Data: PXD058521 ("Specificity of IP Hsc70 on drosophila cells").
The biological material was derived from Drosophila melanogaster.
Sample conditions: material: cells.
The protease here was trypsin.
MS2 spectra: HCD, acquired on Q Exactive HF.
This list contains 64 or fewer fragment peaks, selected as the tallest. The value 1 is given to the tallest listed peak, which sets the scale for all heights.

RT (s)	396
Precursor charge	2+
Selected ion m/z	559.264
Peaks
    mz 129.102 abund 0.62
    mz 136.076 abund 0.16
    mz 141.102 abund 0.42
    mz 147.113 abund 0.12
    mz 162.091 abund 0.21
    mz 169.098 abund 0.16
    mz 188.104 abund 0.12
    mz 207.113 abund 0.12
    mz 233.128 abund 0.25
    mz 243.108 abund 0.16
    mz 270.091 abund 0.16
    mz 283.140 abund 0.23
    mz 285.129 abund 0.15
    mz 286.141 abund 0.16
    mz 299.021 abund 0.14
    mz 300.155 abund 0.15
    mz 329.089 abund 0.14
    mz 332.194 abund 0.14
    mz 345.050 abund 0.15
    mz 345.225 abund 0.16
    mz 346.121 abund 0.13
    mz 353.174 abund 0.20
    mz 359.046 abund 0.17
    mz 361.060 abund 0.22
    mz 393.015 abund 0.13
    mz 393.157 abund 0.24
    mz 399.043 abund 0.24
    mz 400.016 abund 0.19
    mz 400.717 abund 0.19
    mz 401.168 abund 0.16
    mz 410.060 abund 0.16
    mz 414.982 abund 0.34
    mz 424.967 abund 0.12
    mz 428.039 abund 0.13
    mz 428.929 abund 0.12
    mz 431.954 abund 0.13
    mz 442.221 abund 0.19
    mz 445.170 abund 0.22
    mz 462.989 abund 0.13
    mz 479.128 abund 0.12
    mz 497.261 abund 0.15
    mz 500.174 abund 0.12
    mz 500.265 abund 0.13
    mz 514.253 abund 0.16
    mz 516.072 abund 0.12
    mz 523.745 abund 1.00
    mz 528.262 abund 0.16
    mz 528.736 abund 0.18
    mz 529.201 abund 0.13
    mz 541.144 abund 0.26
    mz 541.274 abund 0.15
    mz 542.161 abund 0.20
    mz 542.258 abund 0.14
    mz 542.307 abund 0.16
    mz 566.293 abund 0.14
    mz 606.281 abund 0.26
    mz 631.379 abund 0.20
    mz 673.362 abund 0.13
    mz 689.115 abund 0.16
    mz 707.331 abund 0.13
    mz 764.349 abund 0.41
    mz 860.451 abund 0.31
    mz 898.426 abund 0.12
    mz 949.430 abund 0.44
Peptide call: APGGAGTGGMWR
Match confidence: very high, 99%
Theoretical neutral mass: 1116.5135 Da
Share of listed intensity explained: 25%
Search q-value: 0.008
From protein: Protein transport protein Sec61 subunit beta (Sec61beta, Q7JZN0)
Position in protein: 50-61
Assignments: 141.102 is a2, 169.098 is b2, 243.108 is int GGAG, 283.140 is b4, 523.745 is y11^2, 606.281 is y5, 707.331 is y6, 764.349 is y7, 949.430 is y10